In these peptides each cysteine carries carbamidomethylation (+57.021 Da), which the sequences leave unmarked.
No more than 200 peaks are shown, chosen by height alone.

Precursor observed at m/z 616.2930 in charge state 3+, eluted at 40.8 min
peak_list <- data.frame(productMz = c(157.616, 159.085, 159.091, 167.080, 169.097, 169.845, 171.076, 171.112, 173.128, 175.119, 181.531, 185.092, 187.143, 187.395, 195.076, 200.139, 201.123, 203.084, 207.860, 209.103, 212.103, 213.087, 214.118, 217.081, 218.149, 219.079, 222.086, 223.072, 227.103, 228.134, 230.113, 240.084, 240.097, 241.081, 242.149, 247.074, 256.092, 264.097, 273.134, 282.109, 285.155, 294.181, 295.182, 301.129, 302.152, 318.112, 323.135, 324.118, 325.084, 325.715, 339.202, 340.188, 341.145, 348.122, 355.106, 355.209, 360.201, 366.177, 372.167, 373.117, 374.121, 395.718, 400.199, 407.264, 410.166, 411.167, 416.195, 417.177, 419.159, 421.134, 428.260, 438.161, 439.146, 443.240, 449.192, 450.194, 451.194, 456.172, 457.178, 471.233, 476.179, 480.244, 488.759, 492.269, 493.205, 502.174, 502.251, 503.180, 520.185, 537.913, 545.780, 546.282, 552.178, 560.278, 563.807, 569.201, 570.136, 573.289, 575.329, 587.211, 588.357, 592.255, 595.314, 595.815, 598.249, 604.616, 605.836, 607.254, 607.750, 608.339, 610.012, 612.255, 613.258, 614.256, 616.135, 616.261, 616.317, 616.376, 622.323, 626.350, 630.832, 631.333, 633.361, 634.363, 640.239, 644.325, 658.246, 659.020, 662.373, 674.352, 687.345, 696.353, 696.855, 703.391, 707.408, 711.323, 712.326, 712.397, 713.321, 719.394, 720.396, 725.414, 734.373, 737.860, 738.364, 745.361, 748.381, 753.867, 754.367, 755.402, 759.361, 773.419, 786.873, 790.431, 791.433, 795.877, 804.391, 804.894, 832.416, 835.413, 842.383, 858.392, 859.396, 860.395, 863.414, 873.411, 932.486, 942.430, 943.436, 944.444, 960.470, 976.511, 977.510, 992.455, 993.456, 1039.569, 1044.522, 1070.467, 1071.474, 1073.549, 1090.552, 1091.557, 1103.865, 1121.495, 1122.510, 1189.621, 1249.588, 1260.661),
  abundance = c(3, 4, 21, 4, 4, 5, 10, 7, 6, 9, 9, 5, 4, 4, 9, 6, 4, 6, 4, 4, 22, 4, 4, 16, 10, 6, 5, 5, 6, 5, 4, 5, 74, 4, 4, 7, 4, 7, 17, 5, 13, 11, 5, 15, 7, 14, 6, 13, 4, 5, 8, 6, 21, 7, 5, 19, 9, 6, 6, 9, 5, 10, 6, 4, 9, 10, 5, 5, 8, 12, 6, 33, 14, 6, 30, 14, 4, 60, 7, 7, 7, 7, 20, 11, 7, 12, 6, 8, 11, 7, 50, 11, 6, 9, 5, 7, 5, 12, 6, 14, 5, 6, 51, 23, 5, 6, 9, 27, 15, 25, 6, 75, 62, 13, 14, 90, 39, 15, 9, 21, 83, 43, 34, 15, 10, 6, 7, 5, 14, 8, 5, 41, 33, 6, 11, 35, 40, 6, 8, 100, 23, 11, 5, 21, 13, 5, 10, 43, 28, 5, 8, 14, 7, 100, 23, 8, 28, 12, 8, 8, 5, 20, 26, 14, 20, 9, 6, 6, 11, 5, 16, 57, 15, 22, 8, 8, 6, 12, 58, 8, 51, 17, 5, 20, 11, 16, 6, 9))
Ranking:
* (-17.03)-QQTDMAVNWAGGLHHAK | 0.99
Modified residues: cyclisation to pyroglutamate on the N-terminus
Theoretical neutral mass: 1845.8581 Da
Precursor error: -0.5 ppm
Organism: Homo sapiens
Neutral mass: 1845.857 Da
Residues whose order the peaks leave open: Q1-Q2, G12-L13, A16-K17
Fragment matches: y2 218.149, y3 355.209, y4 492.269, y6 662.373, y7 719.394, y7^2 360.201, y8 790.431, y8^2 395.718, y9 976.511, y9^2 488.759, y10 1090.552, y10^2 545.780, y11 1189.621, y11^2 595.314, y12 1260.661, y12^2 630.832, y13^2 696.353, y14^2 753.867, y15^2 804.391, b2 240.097, b3 341.145, b4 456.172, b5 587.211, b6 658.246, y2-18 200.139, y2-17 201.123, y9-17^2 480.244, y12-17^2 622.323, y15-17^2 795.877, b2-18 222.086, b2-17 223.072, b3-18 323.135, b3-17 324.118, b4-18 438.161, b4-17 439.146, b5-18 569.201, b6-18 640.239, a2 212.103, internal AV 171.112, internal MA 203.084, internal HA 209.103, internal VN 214.118, internal TD 217.081, internal DM-28 219.079, internal GGL 228.134, internal QT 230.113, internal DM 247.074, internal NW-28 273.134, internal AVN 285.155, internal NW 301.129, internal MAV 302.152, internal DMA 318.112, internal TDM 348.122, internal NWA 372.167, internal VNW 400.199, internal MAVN 416.195, internal DMAV 417.177, internal TDMA 419.159, internal AVNW 471.233, internal QTDM 476.179, immonium W 159.091, b4 13C 457.178, y10^2 13C 546.282, y11^2 13C 595.815, y12^2 13C 631.333, y13^2 13C 696.855, y7 13C 720.396, y14^2 13C 754.367, y8 13C 791.433, y15^2 13C 804.894, y9 13C 977.510, y10 13C 1091.557
Looks chimeric with: EGKPTIVEEDDPELFK (3+), giving y2 294.181, y3 407.264, b6 626.350, y5 633.361, b7 725.414, y7 863.414, y8 992.455, y9 1121.495

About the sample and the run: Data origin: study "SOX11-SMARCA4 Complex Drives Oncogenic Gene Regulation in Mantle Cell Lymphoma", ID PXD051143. Species: Homo sapiens. Sample details: strain: JVM2; material: nuclear protein extract; genotype: BioID2-SOX11 fusion; treatment: doxycycline 0.1 ug/mL and biotin 50 uM; time: 24 h; extract: streptavidin pull-down of biotinylated proteins. The peptides result from digestion with trypsin. The instrument in this experiment was Orbitrap Fusion Lumos; ions were fragmented by HCD.